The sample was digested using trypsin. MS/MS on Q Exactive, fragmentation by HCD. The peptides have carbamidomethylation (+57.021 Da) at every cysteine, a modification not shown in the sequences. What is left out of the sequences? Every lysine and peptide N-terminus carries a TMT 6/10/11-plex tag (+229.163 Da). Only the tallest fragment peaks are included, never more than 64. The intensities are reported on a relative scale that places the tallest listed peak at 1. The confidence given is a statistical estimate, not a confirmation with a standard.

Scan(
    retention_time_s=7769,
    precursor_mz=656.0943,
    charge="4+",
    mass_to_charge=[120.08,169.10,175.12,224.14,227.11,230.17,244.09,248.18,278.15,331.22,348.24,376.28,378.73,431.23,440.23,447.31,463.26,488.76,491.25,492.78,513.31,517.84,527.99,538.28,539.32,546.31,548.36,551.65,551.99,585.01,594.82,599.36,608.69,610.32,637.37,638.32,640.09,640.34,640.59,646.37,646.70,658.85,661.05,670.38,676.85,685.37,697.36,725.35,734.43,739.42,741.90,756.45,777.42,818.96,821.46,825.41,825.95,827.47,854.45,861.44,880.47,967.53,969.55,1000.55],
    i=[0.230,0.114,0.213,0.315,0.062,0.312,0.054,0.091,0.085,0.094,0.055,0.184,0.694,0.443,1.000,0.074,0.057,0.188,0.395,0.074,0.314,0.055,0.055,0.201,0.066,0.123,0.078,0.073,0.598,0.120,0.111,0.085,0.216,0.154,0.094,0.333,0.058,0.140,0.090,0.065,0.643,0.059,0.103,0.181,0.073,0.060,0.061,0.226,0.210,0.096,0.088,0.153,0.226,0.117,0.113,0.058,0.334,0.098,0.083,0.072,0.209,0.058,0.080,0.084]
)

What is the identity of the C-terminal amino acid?
R = arginine.

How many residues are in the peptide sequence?
It has 20 residues.

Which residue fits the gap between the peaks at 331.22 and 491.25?
Measured gap 160.03 versus residue mass 160.03: a match to cysteine (C) with carbamidomethylation.

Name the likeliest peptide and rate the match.
1. TCFSM[Oxidation]VPALQQELDSRPQLR, 90%

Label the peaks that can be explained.
120.08 is imm(F), 175.12 is y1, 230.17 is intact tag, 331.22 is b1, 378.73 is y6²⁺, 463.26 is a2, 491.25 is b2, 492.78 is y8²⁺, 513.31 is y4, 610.32 is a3, 638.32 is b3, 640.09 is precursor-CH4SO⁴⁺, 640.34 is precursor-CH4SO⁴⁺ 13C, 640.59 is precursor-CH4SO⁴⁺ 13C2, 676.85 is y11-NH3²⁺, 685.37 is y11²⁺, 697.36 is a4, 725.35 is b4, 739.42 is y6-NH3, 741.90 is y12²⁺, 756.45 is y6, 777.42 is y13²⁺, 825.95 is y14²⁺, 854.45 is y7-NH3, 967.53 is y8-NH3

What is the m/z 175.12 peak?
m/z 175.12: y1, the last residue (R), charge 1+.

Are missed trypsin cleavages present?
No missed cleavages.

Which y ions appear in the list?
y1, y4, y6, y8, y11, y12, y13 and y14.

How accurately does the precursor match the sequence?
A theoretical m/z of 656.0899 puts the error at +6.7 ppm.